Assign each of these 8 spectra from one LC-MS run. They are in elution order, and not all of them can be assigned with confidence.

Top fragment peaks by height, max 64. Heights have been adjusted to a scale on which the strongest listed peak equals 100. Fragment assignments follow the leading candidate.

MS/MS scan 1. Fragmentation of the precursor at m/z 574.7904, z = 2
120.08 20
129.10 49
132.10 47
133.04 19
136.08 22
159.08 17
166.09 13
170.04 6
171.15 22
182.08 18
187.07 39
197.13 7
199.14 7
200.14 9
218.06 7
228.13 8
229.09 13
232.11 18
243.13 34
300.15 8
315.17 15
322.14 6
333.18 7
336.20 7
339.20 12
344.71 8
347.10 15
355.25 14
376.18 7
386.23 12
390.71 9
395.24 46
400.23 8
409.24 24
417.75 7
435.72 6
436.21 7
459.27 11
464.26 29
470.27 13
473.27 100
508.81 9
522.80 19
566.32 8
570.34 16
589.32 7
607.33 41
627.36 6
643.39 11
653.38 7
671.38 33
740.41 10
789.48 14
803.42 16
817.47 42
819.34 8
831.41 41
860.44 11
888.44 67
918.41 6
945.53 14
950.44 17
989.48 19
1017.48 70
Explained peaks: y1+ at 132.10, y8+ at 950.44, b2+ at 199.14, b3+ at 355.25, b5+ at 570.34, b6+ at 671.38, b6++ at 336.20, b7+ at 831.41, b8+ at 888.44, b9+ at 1017.48, y2-H2O+ at 243.13, y3-H2O+ at 300.15, b6-H2O+ at 653.38, b8-H2O++ at 435.72, b8-NH3++ at 436.21, a2+ at 171.15, a6+ at 643.39, a7+ at 803.42, a8+ at 860.44, a9+ at 989.48, internal C[+57.0215]GE at 347.10, imm. C(cam) at 133.04
Interpretation: VVRTNTC[+57.0215]GEL 98%
PTMs: carbamidomethylation on C7; Theoretical neutral mass: 1147.5656 Da; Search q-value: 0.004; Organism: Homo sapiens; Order taken from the database: T4-N5

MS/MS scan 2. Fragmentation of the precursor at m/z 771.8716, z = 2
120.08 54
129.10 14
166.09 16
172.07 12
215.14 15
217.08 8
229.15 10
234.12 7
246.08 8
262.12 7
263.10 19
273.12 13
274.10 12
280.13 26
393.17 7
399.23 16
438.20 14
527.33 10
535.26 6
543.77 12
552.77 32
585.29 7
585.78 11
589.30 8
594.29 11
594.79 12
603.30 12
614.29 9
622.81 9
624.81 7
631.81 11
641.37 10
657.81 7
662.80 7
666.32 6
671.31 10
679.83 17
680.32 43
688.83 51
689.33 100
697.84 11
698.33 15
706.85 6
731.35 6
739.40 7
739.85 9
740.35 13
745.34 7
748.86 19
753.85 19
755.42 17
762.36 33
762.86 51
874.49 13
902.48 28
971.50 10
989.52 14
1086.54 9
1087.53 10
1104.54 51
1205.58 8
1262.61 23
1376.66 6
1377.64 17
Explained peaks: -
Interpretation: unknown

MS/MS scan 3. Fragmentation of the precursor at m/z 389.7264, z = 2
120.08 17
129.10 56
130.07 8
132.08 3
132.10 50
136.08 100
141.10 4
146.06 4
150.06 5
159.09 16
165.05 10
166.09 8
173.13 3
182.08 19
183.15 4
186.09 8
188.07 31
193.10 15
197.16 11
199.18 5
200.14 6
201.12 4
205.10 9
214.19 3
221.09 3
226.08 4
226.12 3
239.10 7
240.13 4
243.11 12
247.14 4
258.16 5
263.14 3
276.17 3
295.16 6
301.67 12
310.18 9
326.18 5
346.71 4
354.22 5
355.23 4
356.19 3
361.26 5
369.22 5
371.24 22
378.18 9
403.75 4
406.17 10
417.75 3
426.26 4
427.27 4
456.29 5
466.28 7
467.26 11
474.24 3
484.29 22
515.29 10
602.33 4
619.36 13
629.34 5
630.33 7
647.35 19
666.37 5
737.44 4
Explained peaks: y1+ at 132.10, y2+ at 295.16, b4+ at 427.27, b5+ at 484.29, b6+ at 647.35, b5-H2O+ at 466.28, b5-NH3+ at 467.26, b6-H2O+ at 629.34, b6-NH3+ at 630.33, a2+ at 214.19, a5+ at 456.29, a6+ at 619.36, internal GQG at 243.11, internal IGQG at 356.19, internal GQGY at 406.17, imm. Y at 136.08
Interpretation: KIGQGYL 45%

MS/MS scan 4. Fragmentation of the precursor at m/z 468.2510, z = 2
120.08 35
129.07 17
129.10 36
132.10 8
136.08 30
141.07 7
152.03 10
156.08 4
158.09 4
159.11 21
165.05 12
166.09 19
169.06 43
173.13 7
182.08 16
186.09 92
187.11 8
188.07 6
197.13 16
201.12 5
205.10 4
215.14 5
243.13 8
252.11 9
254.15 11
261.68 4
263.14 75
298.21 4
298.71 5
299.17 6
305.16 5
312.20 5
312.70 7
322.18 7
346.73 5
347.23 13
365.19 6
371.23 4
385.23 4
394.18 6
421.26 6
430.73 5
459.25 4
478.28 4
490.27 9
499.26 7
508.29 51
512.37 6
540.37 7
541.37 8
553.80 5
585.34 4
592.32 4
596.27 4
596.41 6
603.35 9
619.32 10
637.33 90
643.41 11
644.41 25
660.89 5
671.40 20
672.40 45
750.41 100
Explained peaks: y1+ at 166.09, y2+ at 322.18, y3+ at 421.26, y4+ at 508.29, y5+ at 637.33, y6+ at 750.41, b2+ at 186.09, b3+ at 299.17, y2-NH3+ at 305.16, y5-H2O+ at 619.32, y7-H2O++ at 430.73, b2-NH3+ at 169.06, a2+ at 158.09, internal SV-CO at 159.11, internal SV at 187.11, internal IE-CO at 215.14, internal IE at 243.13, imm. F at 120.08
Interpretation: GQIESVRF 98%
PTMs: none; Theoretical neutral mass: 934.4872 Da; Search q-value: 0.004; Organism: Homo sapiens; Order taken from the database: G1-Q2

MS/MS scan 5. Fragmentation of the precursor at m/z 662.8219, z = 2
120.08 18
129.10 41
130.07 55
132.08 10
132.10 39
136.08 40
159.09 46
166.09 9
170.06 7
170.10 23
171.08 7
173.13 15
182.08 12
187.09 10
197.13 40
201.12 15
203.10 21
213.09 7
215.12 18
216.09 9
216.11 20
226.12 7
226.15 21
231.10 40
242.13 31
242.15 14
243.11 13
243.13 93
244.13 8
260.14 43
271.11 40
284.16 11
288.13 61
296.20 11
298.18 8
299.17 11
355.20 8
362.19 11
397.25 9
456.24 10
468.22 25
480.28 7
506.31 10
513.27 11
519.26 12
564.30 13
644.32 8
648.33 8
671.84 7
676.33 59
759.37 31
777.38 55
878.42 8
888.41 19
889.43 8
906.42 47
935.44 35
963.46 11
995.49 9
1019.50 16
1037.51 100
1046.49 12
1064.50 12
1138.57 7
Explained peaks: y1+ at 132.10, y3+ at 362.19, y9+ at 1037.51, y9++ at 519.26, y10+ at 1138.57, b2+ at 288.13, b8+ at 963.46, b9+ at 1064.50, y2-H2O+ at 243.13, y9-H2O+ at 1019.50, b9-H2O+ at 1046.49, a2+ at 260.14, internal PKE at 355.20, internal TPKE at 456.24, internal PKETG at 513.27, internal PKETGY at 676.33, imm. Y at 136.08, imm. W at 159.09
Interpretation: WTPKETGYTEL 85%
PTMs: none; Theoretical neutral mass: 1323.6347 Da; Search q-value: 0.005; Organism: Homo sapiens; Order taken from the database: P3-Y8

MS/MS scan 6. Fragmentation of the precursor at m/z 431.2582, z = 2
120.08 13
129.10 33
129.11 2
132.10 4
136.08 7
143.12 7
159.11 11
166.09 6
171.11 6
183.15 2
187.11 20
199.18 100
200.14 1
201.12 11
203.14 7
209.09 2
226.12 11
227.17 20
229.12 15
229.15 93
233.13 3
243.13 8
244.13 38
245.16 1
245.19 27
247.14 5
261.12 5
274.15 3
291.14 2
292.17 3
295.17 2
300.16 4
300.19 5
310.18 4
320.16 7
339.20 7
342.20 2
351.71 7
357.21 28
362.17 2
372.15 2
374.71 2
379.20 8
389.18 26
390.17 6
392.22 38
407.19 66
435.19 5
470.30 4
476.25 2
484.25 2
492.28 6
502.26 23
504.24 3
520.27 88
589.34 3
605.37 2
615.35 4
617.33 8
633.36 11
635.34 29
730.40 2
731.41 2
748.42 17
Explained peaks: y1+ at 132.10, y2+ at 229.15, y3+ at 392.22, y5+ at 635.34, y6+ at 748.42, y6++ at 374.71, b2+ at 227.17, b3+ at 342.20, b4+ at 470.30, b5+ at 633.36, y5-H2O+ at 617.33, b5-H2O+ at 615.35, a2+ at 199.18, a5+ at 605.37, internal LDK at 357.21, internal DKY at 407.19, internal DKYP at 504.24, internal LDKY at 520.27, imm. Y at 136.08
Interpretation: ILDKYPL 95%
PTMs: none; Theoretical neutral mass: 860.5008 Da; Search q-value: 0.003; Organism: Homo sapiens; Order taken from the database: none

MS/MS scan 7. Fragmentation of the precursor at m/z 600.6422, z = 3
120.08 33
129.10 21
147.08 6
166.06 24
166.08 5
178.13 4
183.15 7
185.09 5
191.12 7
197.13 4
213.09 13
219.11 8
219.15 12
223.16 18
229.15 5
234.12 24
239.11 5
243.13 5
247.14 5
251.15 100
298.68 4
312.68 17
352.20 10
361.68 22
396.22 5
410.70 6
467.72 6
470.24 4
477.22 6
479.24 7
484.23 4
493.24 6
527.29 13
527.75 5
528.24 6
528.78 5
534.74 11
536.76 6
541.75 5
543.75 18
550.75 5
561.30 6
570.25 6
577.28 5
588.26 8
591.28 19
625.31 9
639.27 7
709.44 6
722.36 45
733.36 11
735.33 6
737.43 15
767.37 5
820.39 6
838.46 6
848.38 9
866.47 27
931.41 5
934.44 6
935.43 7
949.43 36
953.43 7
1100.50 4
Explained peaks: y5+ at 625.31, y6+ at 722.36, y6++ at 361.68, y8+ at 934.44, y8++ at 467.72, b5+ at 527.29, b6++ at 312.68, b7+ at 737.43, b8+ at 866.47, b3-H2O++ at 191.12, a7+ at 709.44
Interpretation: LREGAPIEPDPPVSHW 90%
PTMs: none; Theoretical neutral mass: 1798.9002 Da; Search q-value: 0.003; Organism: Homo sapiens; Order taken from the database: L1-A5, P9-D10, P12-W16

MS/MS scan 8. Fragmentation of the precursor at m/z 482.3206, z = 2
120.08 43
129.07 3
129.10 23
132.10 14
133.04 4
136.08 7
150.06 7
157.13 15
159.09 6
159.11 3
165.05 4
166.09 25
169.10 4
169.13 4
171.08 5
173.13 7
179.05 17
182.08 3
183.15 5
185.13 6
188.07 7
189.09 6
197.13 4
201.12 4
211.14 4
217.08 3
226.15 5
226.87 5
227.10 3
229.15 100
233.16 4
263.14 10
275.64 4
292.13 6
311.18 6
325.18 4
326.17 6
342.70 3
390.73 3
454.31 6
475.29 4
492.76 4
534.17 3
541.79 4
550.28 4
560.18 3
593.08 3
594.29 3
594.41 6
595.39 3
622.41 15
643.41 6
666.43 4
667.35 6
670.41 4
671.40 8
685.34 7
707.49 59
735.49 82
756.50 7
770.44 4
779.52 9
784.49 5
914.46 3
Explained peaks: y1+ at 132.10, y2+ at 229.15, y6+ at 666.43, y7+ at 779.52, b2+ at 185.13, b4+ at 454.31, b6+ at 622.41, b7+ at 735.49, y2-H2O+ at 211.14, a2+ at 157.13, a6+ at 594.41, a7+ at 707.49
Interpretation: ALLRPALPL 95%
PTMs: none; Theoretical neutral mass: 962.6277 Da; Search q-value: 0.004; Organism: Homo sapiens; Order taken from the database: A1-L2, P5-A6

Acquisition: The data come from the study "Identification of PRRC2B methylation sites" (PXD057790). organism=Homo sapiens. The enzyme used for digestion was chymotrypsin. Note that the data were acquired on Q Exactive with HCD fragmentation.